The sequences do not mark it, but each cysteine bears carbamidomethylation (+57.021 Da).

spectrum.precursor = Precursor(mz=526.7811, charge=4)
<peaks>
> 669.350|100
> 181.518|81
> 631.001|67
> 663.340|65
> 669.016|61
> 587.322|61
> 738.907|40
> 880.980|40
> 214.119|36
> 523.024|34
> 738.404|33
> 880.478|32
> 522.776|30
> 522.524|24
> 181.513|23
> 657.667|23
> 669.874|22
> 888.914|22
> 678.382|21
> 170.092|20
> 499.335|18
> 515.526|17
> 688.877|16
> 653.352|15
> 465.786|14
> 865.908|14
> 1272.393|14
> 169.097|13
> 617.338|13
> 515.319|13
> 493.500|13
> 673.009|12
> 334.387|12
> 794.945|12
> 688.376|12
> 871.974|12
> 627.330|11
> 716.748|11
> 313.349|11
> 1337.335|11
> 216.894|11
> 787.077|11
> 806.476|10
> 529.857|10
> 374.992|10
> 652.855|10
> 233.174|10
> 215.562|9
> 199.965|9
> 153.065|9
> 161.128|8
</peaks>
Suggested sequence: VNMGNIHFEQKKYPSAIK (near certain, 99%)
Mods: none | Chemical formula: C95H150N26O26S | Calculated monoisotopic mass: 2103.0935 Da | Precursor mass error: +0.8 ppm | Neutral mass: 2103.095 Da
Peak assignments:
<peaks>
> 669.350|100 <y17+++ iso1>
> 181.518|81 <?>
> 631.001|67 <y16+++>
> 663.340|65 <?>
> 669.016|61 <y17+++>
> 587.322|61 <y15+++>
> 738.907|40 <y12++ iso1>
> 880.980|40 <y15++ iso1>
> 214.119|36 <b2>
> 523.024|34 <precursor-NH3++++ iso2>
> 738.404|33 <y12++>
> 880.478|32 <y15++>
> 522.776|30 <precursor-NH3++++ iso1>
> 522.524|24 <precursor-NH3++++>
> 181.513|23 <?>
> 657.667|23 <?>
> 669.874|22 <y11++>
> 888.914|22 <?>
> 678.382|21 <y6>
> 170.092|20 <?>
> 499.335|18 <?>
> 515.526|17 <?>
> 688.877|16 <?>
> 653.352|15 <?>
> 465.786|14 <?>
> 865.908|14 <?>
> 1272.393|14 <?>
> 169.097|13 <?>
> 617.338|13 <?>
> 515.319|13 <y5>
> 493.500|13 <?>
> 673.009|12 <?>
> 334.387|12 <?>
> 794.945|12 <y13++>
> 688.376|12 <?>
> 871.974|12 <?>
> 627.330|11 <?>
> 716.748|11 <?>
> 313.349|11 <?>
> 1337.335|11 <?>
> 216.894|11 <?>
> 787.077|11 <?>
> 806.476|10 <y7>
> 529.857|10 <?>
> 374.992|10 <?>
> 652.855|10 <?>
> 233.174|10 <?>
> 215.562|9 <?>
> 199.965|9 <?>
> 153.065|9 <?>
> 161.128|8 <?>
</peaks>

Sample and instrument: Origin (species): Chlamydomonas reinhardtii. The sample: strain: CC-4422 (dhc1b-3, mt+); genotype: dhc1b-3 temperature-sensitive dynein-2 heavy chain mutant; material: cilia; treatment: 34 °C for 10 hours, in situ DSSO cross-linking; medium: Tris-acetate-phosphate (TAP); extract: DSSO cross-linked peptides, size exclusion chromatography fraction; fraction: SEC C4. Proteins were proteolysed with trypsin. Spectra from Orbitrap Eclipse.